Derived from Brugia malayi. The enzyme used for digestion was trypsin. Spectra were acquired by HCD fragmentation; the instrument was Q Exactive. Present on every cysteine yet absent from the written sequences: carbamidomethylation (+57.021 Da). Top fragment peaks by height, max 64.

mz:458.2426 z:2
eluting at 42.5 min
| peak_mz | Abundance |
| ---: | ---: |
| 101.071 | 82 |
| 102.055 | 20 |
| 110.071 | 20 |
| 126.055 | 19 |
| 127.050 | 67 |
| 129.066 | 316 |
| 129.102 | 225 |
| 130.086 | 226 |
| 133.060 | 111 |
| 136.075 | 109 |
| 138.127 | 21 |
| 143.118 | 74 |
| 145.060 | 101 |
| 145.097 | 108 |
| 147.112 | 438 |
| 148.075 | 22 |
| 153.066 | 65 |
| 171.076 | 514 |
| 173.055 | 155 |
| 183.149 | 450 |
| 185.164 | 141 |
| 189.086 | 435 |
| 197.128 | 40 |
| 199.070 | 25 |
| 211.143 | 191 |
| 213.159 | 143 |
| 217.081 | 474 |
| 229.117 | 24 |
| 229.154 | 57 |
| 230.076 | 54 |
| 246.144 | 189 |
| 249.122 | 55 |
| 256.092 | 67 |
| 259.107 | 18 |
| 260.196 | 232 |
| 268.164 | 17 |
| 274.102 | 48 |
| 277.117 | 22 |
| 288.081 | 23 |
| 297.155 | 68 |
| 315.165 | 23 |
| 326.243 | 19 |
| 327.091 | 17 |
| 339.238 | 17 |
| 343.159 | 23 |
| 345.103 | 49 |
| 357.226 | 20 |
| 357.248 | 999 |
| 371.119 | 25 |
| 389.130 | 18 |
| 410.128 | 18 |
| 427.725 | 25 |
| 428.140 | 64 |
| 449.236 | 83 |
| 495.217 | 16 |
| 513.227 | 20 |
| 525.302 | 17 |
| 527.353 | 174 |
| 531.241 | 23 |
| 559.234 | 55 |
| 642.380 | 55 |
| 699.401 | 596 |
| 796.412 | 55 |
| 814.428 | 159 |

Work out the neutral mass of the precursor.
914.471 Da. Working: subtract the proton mass 1.00728 from the m/z, then multiply by 2.

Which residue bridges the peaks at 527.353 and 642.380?
The separation is 115.027, consistent with aspartate (D) at residue mass 115.027.

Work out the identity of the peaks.
147.112 y1 +K, 260.196 y2 +L, 357.248 y3 +P, 527.353 y5 +GI, 642.380 y6 +D, 699.401 y7 +G, 814.428 y8 +D, 217.081 b2 +TD, 274.102 b3 +G, 389.130 b4 +D, 559.234 b6 +GI, 129.102 y1-H2O, 130.086 y1-NH3, 339.238 y3-H2O, 796.412 y8-H2O, 199.070 b2-H2O, 256.092 b3-H2O, 371.119 b4-H2O, 428.140 b5-H2O, 189.086 a2, 531.241 a6, 449.236 precursor-H2O++, 145.060 internal DG-CO, 173.055 internal DG, 183.149 internal IP-CO, 211.143 internal IP, 230.076 internal GDG, 268.164 internal GIP, 288.081 internal DGD, 343.159 internal GDGI, 345.103 internal DGDG

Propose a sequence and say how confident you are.
TDGDGIPLK (99%)

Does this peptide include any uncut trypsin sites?
Missed cleavages: none.

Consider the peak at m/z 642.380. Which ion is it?
That's y6 at m/z 642.380, in other words the last 6 residues (DGIPLK), charge 1+.

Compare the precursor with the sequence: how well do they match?
The m/z should be 458.2427 in theory, so the error is -0.3 ppm.